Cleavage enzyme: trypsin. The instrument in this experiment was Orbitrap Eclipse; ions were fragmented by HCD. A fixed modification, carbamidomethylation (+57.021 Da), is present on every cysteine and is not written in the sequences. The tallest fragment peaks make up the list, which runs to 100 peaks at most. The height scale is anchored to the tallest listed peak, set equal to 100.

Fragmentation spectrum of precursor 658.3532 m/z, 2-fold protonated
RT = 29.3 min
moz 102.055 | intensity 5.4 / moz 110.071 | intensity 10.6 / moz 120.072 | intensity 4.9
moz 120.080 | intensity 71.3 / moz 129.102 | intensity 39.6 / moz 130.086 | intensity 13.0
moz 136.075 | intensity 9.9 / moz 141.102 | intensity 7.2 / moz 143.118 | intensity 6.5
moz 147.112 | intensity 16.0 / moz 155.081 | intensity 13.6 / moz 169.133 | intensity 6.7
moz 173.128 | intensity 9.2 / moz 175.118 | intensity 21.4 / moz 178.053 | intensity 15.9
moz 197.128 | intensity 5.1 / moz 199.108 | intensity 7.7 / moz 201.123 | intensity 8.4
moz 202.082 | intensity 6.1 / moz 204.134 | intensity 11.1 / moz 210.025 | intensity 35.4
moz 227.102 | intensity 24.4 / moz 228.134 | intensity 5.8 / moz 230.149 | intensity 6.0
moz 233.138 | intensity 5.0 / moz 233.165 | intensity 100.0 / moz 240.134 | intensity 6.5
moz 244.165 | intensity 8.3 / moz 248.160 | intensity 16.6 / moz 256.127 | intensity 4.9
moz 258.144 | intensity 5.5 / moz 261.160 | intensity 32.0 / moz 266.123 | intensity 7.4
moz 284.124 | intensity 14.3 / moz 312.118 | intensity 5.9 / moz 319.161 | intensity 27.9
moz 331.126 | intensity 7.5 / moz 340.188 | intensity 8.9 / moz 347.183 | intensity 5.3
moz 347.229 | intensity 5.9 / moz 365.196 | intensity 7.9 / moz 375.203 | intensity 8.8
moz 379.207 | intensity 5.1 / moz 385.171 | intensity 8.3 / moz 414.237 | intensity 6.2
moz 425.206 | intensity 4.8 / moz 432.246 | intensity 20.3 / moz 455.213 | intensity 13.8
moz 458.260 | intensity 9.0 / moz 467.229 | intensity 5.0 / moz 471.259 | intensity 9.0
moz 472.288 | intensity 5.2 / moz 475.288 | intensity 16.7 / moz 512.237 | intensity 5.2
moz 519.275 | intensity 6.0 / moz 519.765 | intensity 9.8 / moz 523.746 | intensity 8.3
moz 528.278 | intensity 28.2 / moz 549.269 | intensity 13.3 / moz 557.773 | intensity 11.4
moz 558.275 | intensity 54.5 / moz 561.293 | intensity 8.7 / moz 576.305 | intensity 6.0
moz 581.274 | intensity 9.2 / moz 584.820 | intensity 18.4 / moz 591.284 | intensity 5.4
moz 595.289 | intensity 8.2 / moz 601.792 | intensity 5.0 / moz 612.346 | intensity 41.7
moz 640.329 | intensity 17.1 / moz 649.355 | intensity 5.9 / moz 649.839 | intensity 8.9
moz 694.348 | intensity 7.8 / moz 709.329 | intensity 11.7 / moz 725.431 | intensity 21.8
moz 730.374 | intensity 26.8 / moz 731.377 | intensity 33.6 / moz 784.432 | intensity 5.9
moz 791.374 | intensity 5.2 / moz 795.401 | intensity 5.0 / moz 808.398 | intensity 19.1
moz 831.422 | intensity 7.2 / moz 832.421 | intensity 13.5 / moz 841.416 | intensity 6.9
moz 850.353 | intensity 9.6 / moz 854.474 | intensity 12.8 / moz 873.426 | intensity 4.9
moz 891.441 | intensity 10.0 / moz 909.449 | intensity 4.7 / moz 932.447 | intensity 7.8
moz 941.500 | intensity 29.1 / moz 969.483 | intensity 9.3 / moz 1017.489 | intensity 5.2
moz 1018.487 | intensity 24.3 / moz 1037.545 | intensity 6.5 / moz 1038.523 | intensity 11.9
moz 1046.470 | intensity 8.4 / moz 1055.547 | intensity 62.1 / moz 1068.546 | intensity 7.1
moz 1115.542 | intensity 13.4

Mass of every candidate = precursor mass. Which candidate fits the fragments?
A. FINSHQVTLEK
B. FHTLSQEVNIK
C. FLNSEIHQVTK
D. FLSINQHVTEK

(C)
For the b and y ions, the match counts are 9 for A, 2 for B, 17 for C and 5 for D.

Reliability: very high
What each peak is: 147.112 is y1 +K | 248.160 is y2 +T | 347.229 is y3 +V | 475.288 is y4 +Q | 612.346 is y5 +H | 725.431 is y6 +I | 854.474 is y7 +E | 941.500 is y8 +S | 471.259 is y8++ | 1055.547 is y9 +N | 528.278 is y9++ | 584.820 is y10++ +L | 261.160 is b2 +FL | 375.203 is b3 +N | 841.416 is b7 | 969.483 is b8 +Q | 1068.546 is b9 +V | 129.102 is y1-H2O | 130.086 is y1-NH3 | 230.149 is y2-H2O | 458.260 is y4-NH3 | 1037.545 is y9-H2O | 1038.523 is y9-NH3 | 519.275 is y9-H2O++ | 519.765 is y9-NH3++ | 233.165 is a2 | 649.355 is precursor-H2O++ | 649.839 is precursor-NH3++ | 173.128 is internal VT-CO | 201.123 is internal VT | 202.082 is internal NS | 228.134 is internal LN | 266.123 is internal HQ | 331.126 is internal NSE | 365.196 is internal HQV | 379.207 is internal IHQ | 102.055 is imm E | 110.071 is imm H | 120.080 is imm F